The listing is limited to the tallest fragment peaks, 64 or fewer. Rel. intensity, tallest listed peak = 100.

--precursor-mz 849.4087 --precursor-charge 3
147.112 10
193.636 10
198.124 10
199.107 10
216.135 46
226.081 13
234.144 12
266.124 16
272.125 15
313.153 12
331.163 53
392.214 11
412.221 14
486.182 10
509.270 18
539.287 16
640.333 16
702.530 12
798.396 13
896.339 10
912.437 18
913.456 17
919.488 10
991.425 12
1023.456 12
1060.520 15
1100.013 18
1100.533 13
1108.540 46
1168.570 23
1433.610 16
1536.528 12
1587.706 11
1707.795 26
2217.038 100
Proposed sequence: SKDPPGEKPAQNEGAQNSATFSASK
Confidence: probable
Other candidates: -
Mods: none
Elemental formula: C106H168N32O41
Bond coverage: 11 of 24
Precursor neutral mass: 2545.204 Da
Stretches of unproven order: S1-K2, P4-K8, P9-E13, G14-Q16, S18-A19, S22-A23
Matched peaks: 147.11 is y1, 234.14 is y2, 392.21 is y4, 539.29 is y5, 640.33 is y6, 798.40 is y8, 912.44 is y9, 1168.57 is y12, 1707.80 is y17, 1108.54 is y22++, 216.14 is b2, 331.16 is b3, 1023.46 is y10-NH3, 1100.01 is y22-NH3++, 198.12 is b2-H2O, 199.11 is b2-NH3, 313.15 is b3-H2O, 412.22 is PGEK internal, 509.27 is PPGEK internal

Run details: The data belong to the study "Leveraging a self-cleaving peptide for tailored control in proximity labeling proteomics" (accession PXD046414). The analysed material came from Homo sapiens. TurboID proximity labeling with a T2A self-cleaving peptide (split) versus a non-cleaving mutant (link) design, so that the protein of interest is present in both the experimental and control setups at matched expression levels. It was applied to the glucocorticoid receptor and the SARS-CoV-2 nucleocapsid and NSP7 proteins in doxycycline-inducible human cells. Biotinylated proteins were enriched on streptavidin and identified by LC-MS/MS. The proteins underwent trypsin digestion. Measurements were performed with Q Exactive HF as the instrument. Peaks come from MaxQuant's processed lists, in which most multiply charged fragments are given as 1+.